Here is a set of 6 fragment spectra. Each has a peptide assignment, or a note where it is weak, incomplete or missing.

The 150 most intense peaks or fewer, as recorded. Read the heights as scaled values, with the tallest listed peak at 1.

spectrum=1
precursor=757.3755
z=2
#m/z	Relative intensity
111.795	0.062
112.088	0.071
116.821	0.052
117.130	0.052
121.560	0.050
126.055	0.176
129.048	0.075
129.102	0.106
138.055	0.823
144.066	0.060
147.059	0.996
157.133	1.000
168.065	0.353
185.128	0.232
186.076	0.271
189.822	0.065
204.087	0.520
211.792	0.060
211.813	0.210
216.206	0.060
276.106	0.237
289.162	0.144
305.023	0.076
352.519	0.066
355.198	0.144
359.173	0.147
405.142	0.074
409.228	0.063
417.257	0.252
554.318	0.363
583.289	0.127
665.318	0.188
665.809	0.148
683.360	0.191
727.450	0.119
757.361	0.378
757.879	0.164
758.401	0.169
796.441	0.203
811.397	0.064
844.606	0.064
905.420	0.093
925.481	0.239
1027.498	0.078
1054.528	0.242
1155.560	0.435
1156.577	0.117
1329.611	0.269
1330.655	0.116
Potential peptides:
#1 AIC[+71.0371]TEELEHGGRK - 0.90
Protein: S-adenosylmethionine:tRNA ribosyltransferase-isomerase (queA, O32054)
Identified fragments:
- a_2, 157.133
- y_10, 1155.560
- y_5, 554.318
- y_11, 1329.611
- y_4, 417.257
- y_9, 1054.528
- y_8, 925.481
- b_2, 185.128
- y_7, 796.441
- y_6, 683.360
- y_11(2+), 665.318
- b_3, 359.173
- y_1-18, 129.102
- int. C[+71.0371]TE, 405.142
- R-17 immonium, 112.088

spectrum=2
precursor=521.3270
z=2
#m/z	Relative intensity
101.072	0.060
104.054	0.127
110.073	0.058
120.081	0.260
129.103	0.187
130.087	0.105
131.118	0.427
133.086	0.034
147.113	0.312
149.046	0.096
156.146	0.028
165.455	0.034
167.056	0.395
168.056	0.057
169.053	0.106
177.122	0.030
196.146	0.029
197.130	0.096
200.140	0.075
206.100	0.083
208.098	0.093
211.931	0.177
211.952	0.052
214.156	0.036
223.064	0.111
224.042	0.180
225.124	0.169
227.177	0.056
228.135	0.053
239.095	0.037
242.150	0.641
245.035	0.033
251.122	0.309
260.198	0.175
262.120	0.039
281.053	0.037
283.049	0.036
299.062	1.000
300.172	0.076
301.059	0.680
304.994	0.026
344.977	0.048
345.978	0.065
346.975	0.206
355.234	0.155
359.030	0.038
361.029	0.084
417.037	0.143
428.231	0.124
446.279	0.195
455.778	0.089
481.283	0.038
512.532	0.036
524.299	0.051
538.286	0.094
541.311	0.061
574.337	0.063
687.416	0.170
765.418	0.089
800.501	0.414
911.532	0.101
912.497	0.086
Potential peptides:
#1 LQILQWLK - 0.99
Chemical formula: C51H84N12O11 | Protein: Uncharacterized HTH-type transcriptional regulator YbzH (ybzH, C0H3S9)
Identified fragments:
- b_2, 242.150
- y_6, 800.501
- y_1, 147.113
- y_3, 446.279
- y_1-18, 129.103
- y_2, 260.198
- y_5, 687.416
- b_2-17, 225.124
- b_3, 355.234
- int. LQW, 428.231
- y_1-17, 130.087
- y_7-17, 911.532
- y_4, 574.337
- int. ILQW, 541.311
- Q immonium, 101.072
- a_2, 214.156

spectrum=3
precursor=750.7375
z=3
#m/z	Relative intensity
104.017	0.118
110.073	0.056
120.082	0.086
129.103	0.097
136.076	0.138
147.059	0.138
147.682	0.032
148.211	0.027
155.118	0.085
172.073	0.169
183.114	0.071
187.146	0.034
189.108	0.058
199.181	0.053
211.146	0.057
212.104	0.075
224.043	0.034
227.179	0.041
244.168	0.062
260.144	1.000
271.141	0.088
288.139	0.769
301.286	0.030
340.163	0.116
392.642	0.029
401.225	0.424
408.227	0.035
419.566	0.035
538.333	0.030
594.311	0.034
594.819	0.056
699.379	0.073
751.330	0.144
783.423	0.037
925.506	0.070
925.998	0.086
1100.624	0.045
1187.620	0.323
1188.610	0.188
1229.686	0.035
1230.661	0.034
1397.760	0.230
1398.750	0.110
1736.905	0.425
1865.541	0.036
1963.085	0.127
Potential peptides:
#1 C[+71.0371]ILLGGGPAPLPLLEEC[+71.0371]REK - 0.90
Protein: 2-succinylbenzoate--CoA ligase (menE, P23971)
Identified fragments:
- a_2, 260.144
- b_2, 288.139
- y_16, 1736.905
- b_3, 401.225
- y_9, 1187.620
- y_11, 1397.760
- int. GGG, 172.073
- a_1, 147.059
- y_18, 1963.085
- y_1-18, 129.103
- int. GGP, 212.104
- y_11(2+), 699.379
- y_17(2+), 925.506
- int. PL, 211.146
- int. IL-28, 199.181
- int. IL, 227.179
- y_13(2+), 783.423
- y_9(2+), 594.311

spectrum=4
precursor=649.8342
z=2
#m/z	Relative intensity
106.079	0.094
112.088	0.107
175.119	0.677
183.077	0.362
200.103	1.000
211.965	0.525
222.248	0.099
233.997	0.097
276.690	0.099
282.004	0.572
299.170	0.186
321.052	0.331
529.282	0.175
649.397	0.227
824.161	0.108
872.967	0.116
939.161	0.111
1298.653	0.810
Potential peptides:
#1 AQVQYYGTGRR - 0.90
Chemical formula: C56H87N19O17 | Protein: Small ribosomal subunit protein uS9 (rpsI, P21470)
Identified fragments:
- b_2, 200.103
- prec, 1298.653
- y_1, 175.119
- b_2-17, 183.077
- b_3, 299.170
- y_5-17, 529.282
- R-17 immonium, 112.088

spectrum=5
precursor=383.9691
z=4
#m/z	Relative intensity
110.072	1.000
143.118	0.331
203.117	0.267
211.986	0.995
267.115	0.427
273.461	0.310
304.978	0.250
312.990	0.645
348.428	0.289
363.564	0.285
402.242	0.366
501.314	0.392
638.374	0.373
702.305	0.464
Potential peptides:
#1 KAAEGIVPEHVLNR - 0.60
Identified fragments:
- H immonium, 110.072
- y_4, 501.314
- y_5, 638.374
- y_3, 402.242

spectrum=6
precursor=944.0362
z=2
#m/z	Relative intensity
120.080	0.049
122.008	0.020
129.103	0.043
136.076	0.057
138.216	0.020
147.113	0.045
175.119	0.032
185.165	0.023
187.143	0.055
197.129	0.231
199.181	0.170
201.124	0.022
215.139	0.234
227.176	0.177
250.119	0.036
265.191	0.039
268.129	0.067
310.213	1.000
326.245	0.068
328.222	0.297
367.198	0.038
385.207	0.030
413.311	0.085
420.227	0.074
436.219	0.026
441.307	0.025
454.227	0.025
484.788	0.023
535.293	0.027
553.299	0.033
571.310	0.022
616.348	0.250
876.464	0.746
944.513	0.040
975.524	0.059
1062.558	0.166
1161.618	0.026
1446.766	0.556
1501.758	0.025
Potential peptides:
#1 LTLLPSTVSVPYPVC[+71.0371]VK - 0.90
Protein: 6-phosphogluconolactonase (pgl, O34499)
Identified fragments:
- b_3-18, 310.213
- y_7, 876.464
- y_13, 1446.766
- b_3, 328.222
- y_5, 616.348
- b_2, 215.139
- b_2-18, 197.129
- int. LL, 227.176
- int. LL-28, 199.181
- y_9, 1062.558
- a_4, 413.311
- y_3, 420.227
- y_8, 975.524
- Y immonium, 136.076
- a_2, 187.143
- y_1, 147.113
- y_1-18, 129.103
- int. PSTV, 385.207
- b_4, 441.307
- int. TV, 201.124
- int. PSTVSV, 571.310

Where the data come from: The analysed material came from Bacillus subtilis subsp. subtilis str. 168. Proteolytic enzyme: trypsin. Recorded on Q Exactive.